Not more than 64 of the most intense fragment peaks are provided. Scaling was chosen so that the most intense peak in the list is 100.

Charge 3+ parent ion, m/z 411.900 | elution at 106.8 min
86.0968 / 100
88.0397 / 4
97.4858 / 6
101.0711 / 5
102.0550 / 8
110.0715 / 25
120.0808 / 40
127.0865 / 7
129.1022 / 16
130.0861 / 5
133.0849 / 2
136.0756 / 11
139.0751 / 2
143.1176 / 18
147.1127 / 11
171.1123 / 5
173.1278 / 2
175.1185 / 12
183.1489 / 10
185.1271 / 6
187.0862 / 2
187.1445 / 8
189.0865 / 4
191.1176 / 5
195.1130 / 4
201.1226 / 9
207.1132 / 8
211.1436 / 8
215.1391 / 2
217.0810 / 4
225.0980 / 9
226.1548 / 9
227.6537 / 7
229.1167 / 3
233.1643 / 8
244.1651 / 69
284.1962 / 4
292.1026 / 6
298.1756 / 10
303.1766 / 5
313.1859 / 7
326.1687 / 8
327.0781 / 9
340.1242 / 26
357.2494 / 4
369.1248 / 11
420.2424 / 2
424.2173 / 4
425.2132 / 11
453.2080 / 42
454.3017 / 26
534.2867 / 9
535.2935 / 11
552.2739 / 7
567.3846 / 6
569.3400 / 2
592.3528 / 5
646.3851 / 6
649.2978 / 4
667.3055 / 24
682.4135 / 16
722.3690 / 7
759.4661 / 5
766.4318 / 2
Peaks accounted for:
- 147.1127: y1
- 244.1651: y2
- 357.2494: y3
- 454.3017: y4
- 227.6537: y4++
- 567.3846: y5
- 284.1962: y5++
- 682.4135: y6
- 225.0980: b2
- 340.1242: b3
- 453.2080: b4
- 552.2739: b5
- 667.3055: b6
- 129.1022: y1-H2O
- 130.0861: y1-NH3
- 226.1548: y2-H2O
- 649.2978: b6-H2O
- 425.2132: a4
- 183.1489: int. LP-CO
- 201.1226: int. DL-CO
- 211.1436: int. LP
- 229.1167: int. DL
- 326.1687: int. DLP
- 86.0968: imm. L/I
- 88.0397: imm. D
- 110.0715: imm. H
Top hit: HSDLVDLPLPK
Confidence in the match: 0.99
Chemical formula: C56H92N14O17 | Calculated monoisotopic mass: 1232.6765 Da | Backbone bonds with an ion: 9 of 10 | Protein match: Anthranilate phosphoribosyltransferase (TRP4, P07285) | Residues whose order the peaks leave open: H1-S2

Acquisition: Sample source (organism): Saccharomyces cerevisiae. Recorded for this sample: material: whole cell lysate, affinity pulldown eluate; medium: YPD; time: mid-exponential phase. Protein digestion was performed with trypsin. MS/MS acquired on Q Exactive.